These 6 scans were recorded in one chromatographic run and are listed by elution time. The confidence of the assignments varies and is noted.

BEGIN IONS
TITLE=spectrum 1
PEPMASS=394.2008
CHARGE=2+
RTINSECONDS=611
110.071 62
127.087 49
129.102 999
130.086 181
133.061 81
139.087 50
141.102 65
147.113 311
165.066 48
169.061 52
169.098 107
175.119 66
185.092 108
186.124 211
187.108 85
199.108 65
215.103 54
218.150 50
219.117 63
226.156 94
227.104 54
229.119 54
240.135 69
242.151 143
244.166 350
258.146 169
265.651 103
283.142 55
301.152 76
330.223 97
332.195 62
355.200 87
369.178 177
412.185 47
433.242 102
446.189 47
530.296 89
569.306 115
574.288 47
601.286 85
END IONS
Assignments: 129.102: y1-H2O; 130.086: y1-NH3; 147.113: y1; 169.061: b2-H2O; 258.146: y2-NH3; 265.651: y5²⁺; 332.195: y3; 433.242: y4; 530.296: y5
Proposed peptide: EGAPTGQK
Match confidence: 0.85
Elemental formula: C32H54N10O13 | Theoretical neutral mass: 786.3872 Da | Backbone bonds with an ion: 4 of 7

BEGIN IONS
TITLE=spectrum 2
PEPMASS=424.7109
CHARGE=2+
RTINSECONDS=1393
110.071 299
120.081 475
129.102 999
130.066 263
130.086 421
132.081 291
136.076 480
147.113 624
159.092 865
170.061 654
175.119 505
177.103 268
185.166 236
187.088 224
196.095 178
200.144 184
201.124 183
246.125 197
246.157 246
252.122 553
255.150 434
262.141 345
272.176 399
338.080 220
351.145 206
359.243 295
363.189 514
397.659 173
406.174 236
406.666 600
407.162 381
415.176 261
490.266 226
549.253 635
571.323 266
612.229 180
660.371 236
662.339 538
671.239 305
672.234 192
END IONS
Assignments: 129.102: y1-H2O; 130.086: y1-NH3; 147.113: y1; 159.092: immonium W; 272.176: a2; 363.189: y3; 549.253: y5; 662.339: y6
Proposed peptide: WLGESEK
Match confidence: 0.80

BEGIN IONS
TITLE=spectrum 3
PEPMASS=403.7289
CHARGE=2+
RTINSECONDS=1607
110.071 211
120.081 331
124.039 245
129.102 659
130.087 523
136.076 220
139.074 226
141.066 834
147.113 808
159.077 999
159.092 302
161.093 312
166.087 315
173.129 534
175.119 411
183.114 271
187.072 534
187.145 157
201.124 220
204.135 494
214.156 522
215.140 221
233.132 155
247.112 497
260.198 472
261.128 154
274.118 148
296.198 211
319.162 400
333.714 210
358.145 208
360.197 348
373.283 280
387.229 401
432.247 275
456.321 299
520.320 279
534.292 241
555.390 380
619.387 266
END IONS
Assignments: nothing assigned
Proposed peptide: no peptide assigned

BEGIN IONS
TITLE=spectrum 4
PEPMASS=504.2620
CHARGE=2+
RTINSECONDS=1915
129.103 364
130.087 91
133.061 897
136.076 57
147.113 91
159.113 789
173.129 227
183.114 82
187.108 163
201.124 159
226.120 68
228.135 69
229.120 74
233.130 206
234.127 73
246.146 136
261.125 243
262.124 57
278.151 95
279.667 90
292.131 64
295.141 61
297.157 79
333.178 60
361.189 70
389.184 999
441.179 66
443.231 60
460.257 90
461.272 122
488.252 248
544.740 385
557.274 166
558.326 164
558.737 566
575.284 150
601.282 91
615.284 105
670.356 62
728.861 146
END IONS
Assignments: nothing assigned
Proposed peptide: none found

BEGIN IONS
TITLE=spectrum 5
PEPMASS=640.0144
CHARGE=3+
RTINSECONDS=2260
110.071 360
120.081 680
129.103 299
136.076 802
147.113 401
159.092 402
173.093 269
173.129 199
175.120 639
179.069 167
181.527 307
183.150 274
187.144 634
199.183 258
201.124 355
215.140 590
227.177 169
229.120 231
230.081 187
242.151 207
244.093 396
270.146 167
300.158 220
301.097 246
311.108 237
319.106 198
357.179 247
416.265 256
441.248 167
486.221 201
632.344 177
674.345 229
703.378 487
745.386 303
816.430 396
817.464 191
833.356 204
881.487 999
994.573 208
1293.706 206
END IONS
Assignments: nothing assigned
Proposed peptide: not identified

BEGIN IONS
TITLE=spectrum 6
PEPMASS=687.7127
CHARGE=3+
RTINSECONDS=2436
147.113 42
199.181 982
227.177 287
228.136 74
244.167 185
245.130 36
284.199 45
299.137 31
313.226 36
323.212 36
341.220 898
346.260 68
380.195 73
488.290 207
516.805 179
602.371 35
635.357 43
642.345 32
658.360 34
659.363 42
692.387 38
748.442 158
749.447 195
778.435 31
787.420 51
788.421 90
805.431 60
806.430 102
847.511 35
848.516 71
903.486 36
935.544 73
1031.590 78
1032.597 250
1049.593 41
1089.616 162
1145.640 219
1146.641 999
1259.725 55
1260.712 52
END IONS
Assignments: 147.113: y1; 284.199: b3; 488.290: y4; 516.805: y8²⁺; 659.363: int. PKYRN; 787.420: b13²⁺; 935.544: y7; 1032.597: y8; 1146.641: y9
Proposed peptide: GLLM(ox)ELIENPKYRNNIK
Match confidence: 0.60

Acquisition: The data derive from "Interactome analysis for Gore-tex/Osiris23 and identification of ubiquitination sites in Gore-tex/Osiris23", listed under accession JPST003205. Sample organism: Drosophila melanogaster. S2 cells transfected with HA- or Flag-tagged Gox; RIPA lysis; immunoprecipitation with antibody magnetic beads; digestion; nanoLC C18 with LTQ-Orbitrap Velos Pro (CID, experiment 1) or Orbitrap Eclipse with Aurora column (HCD, experiments 2-3), data-dependent. Sample details: strain: Schneider 2 (S2) cells; material: cultured cells; medium: Sf-900II serum-free medium. Digestion enzyme: trypsin.